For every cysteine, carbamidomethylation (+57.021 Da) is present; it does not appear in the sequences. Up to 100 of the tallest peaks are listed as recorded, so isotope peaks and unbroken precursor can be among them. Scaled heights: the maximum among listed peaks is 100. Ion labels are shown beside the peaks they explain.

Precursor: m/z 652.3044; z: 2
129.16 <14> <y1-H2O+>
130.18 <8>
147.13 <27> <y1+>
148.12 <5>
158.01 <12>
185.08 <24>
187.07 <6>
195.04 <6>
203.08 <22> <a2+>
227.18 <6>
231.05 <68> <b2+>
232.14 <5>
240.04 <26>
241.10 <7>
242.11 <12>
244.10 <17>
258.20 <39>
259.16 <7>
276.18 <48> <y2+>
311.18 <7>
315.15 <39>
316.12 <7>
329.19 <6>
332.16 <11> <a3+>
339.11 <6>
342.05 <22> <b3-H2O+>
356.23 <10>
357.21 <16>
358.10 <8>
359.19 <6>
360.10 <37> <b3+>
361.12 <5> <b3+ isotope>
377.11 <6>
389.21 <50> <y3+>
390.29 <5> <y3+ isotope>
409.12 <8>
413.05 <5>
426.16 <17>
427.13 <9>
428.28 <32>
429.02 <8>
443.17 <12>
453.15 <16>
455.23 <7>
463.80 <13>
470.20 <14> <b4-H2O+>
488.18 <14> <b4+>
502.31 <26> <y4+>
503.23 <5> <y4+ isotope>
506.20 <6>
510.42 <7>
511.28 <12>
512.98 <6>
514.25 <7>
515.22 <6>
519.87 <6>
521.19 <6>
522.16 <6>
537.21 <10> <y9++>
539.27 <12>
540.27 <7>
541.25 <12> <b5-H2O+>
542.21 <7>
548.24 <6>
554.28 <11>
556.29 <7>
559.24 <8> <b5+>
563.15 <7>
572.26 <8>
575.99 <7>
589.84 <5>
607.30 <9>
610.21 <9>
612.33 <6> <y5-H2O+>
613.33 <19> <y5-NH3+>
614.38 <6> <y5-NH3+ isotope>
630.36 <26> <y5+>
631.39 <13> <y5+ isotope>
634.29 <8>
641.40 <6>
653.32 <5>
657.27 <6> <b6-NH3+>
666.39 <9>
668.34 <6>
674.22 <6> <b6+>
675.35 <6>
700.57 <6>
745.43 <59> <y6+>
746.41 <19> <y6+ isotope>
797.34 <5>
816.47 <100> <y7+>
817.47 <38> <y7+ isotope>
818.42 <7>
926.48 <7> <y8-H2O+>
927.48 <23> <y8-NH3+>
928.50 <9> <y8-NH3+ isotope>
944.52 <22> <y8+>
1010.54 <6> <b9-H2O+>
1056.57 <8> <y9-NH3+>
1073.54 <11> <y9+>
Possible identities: {"N(deam)DEQADQIIEK": "99%"}
PTMs: deamidation on N1 | Share of listed intensity explained: 55% | Backbone bonds with an ion: 9 of 10 | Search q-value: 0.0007 | Taxon: Trichodesmium erythraeum | Neutral mass: 1302.594 Da

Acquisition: The biological source of the sample is Trichodesmium erythraeum IMS101. Sample details: strain: IMS101. The protease used was trypsin. The spectra were recorded on Orbitrap Fusion. Fragment tolerance: 0.5 m/z.